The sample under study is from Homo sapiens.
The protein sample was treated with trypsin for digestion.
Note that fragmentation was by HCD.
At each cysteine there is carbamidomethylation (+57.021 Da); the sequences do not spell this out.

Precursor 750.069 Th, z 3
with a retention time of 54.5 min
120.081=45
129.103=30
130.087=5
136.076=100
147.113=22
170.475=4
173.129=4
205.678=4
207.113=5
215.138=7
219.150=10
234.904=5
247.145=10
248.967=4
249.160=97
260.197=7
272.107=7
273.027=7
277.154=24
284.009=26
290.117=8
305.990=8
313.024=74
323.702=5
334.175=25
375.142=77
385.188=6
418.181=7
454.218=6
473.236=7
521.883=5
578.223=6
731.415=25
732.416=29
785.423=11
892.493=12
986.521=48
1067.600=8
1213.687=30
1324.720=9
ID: YLGMTLVEQPKGEELSAAAIK - highly likely, 90%
Modifications: none
Calculated mass: 2247.1821 Da
Bond coverage: 7 of 20
Protein: Low density lipoprotein receptor adapter protein 1 (LDLRAP1, Q5SW96)
Organism: Homo sapiens
Observed mass: 2247.185 Da
Peaks accounted for: y1-H2O+ (129.103) | y1-NH3+ (130.087) | immonium Y (136.076) | y1+ (147.113) | int(TL) (215.138) | a2+ (249.160) | y2+ (260.197) | int(GMT-H2O) (272.107) | b2+ (277.154) | int(GMT) (290.117) | b3+ (334.175) | y15++ (785.423) | y17++ (892.493) | y19++ (986.521) | y12+ (1213.687) | y13-NH3+ (1324.720)